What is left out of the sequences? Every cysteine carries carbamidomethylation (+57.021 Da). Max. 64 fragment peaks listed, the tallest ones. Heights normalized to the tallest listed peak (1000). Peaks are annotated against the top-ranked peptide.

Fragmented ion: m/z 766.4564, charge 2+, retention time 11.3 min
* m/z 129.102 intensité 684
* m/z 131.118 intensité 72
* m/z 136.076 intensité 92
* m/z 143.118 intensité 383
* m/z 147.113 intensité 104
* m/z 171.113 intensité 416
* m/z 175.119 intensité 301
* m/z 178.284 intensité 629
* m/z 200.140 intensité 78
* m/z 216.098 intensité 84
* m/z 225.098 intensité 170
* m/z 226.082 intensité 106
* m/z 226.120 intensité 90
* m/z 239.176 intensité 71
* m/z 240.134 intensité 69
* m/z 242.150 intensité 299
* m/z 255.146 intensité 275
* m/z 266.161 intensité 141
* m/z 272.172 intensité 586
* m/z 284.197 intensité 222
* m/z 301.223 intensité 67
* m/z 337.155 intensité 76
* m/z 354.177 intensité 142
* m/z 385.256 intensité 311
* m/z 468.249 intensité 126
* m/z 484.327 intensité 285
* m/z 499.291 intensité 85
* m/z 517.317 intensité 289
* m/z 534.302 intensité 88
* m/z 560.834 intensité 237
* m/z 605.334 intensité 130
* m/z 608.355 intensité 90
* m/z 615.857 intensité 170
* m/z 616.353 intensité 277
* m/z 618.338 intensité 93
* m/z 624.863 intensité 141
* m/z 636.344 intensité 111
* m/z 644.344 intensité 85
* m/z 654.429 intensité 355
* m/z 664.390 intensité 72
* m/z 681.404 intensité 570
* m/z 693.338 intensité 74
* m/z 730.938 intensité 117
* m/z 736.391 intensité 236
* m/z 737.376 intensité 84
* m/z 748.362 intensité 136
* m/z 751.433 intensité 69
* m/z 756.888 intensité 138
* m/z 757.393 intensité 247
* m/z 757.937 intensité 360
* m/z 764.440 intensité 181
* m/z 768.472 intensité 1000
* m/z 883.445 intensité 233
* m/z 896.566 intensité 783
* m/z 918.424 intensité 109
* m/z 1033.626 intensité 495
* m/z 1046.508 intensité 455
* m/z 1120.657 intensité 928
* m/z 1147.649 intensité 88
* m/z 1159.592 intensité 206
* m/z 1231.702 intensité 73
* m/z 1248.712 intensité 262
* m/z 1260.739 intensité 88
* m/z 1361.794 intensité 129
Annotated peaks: 175.119 (y1+); 272.172 (y2+); 385.256 (y3+); 484.327 (y4+); 654.429 (y6+); 768.472 (y7+); 896.566 (y8+); 1033.626 (y9+); 517.317 (y9++); 1120.657 (y10+); 560.834 (y10++); 1248.712 (y11+); 624.863 (y11++); 1361.794 (y12+); 681.404 (y12++); 730.938 (y13++); 171.113 (b2+); 284.197 (b3+); 499.291 (b5+); 636.344 (b6+); 764.440 (b7+); 1147.649 (b11+); 1260.739 (b12+); 255.146 (y2-NH3+); 1231.702 (y11-NH3+); 615.857 (y11-H2O++); 616.353 (y11-NH3++); 618.338 (b6-H2O+); 143.118 (a2+); 608.355 (a6+); 757.937 (p-NH3++); 216.098 (int. QS); 225.098 (int. SH); 242.150 (int. LQ); 266.161 (int. HK)
Ranking:
1. AVLQSHKNGIVLPR (prob. 99%)
Elemental formula: C68H118N22O18 | Monoisotopic mass: 1530.8994 Da | Precursor mass error: -0.8 ppm | Explained intensity: 69% | Bonds covered: 12 of 13 | From protein: Tudor domain-containing protein 7 (Tdrd7, Q8K1H1) | Protein positions: 13-26 | Residues whose order the peaks leave open: G9-I10
Probably mixed in: QDKIYFMAGSSRK, 2+, precursor 765.89. Ions: 147.113 (y1+); 534.302 (y5+); 605.334 (y6+); 883.445 (y8+); 1046.508 (y9+); 1159.592 (y10+)

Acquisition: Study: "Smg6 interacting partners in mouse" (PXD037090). In terms of species, the sample is from Mus musculus. Experimental condition: material: chromatoid body from testis; genotype: control (Smg6 floxed, Ngn3-Cre negative); extract: DDX4 immunoprecipitation (chromatoid body isolation). Proteolysis: trypsin. Spectra were recorded on LTQ Orbitrap Elite using HCD fragmentation.